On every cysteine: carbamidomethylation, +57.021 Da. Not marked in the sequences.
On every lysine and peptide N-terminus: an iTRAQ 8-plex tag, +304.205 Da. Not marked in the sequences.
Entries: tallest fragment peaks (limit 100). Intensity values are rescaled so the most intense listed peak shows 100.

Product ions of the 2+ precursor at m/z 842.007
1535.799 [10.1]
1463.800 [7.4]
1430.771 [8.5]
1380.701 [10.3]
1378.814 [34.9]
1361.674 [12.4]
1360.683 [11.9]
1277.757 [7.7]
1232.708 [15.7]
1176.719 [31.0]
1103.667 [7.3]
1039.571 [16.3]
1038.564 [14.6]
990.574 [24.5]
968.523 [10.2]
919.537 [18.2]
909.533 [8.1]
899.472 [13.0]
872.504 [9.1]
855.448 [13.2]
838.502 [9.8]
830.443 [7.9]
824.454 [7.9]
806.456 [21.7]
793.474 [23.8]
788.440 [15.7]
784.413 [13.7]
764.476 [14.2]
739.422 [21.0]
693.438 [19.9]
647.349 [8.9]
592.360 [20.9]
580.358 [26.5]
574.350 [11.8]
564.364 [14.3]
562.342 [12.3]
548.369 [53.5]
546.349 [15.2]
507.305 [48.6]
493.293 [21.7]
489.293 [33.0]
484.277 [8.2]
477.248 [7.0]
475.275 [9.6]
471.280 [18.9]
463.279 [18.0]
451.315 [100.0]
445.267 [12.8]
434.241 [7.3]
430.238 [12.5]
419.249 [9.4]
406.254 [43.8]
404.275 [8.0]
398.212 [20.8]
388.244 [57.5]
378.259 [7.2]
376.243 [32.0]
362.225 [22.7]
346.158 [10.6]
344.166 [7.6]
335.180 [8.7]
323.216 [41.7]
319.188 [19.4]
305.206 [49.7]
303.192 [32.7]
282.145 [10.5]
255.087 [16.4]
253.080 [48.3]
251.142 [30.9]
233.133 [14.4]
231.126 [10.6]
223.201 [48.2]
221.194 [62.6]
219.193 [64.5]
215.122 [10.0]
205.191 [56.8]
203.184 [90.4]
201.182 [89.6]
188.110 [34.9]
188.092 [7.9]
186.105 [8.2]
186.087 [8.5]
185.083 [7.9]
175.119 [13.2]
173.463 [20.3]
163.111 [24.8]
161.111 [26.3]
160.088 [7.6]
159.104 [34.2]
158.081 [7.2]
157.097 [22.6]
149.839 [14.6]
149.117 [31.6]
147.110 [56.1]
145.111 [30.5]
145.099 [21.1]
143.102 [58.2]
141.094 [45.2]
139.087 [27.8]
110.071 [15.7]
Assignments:
y1	451.315
y2	580.358
y3	693.438
y4	764.476
y8	1176.719
y9	1277.757
b1	406.254
b2	507.305
b5	806.456
b6	919.537
b7	990.574
b8	1103.667
b9	1232.708
y2-H2O	562.342
b2-H2O	489.293
b5-H2O	788.440
a1	378.259
Best candidate: TTPTTLALEK
Match confidence: high, 99%
Modified residues: only the fixed ones
Formula: C61[13C]14H131N17[15N]2O23
Monoisotopic mass: 1682.0076 Da
Bonds covered: 7 of 9
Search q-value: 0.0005
Order taken from the database: P3-T5

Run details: The sample material stems from Sus scrofa domesticus. Sample details: run type: fraction series; strain: Duroc x Landrace x Large White crossbred; material: longissimus dorsi skeletal muscle; multiplexed diets: control (1.31% lysine), lysine deficiency (0.83% lysine), lysine rescue, pooled reference; fraction: 14. Enzymatic digestion was performed using trypsin. The spectra come from Orbitrap Fusion, and fragmentation was by HCD.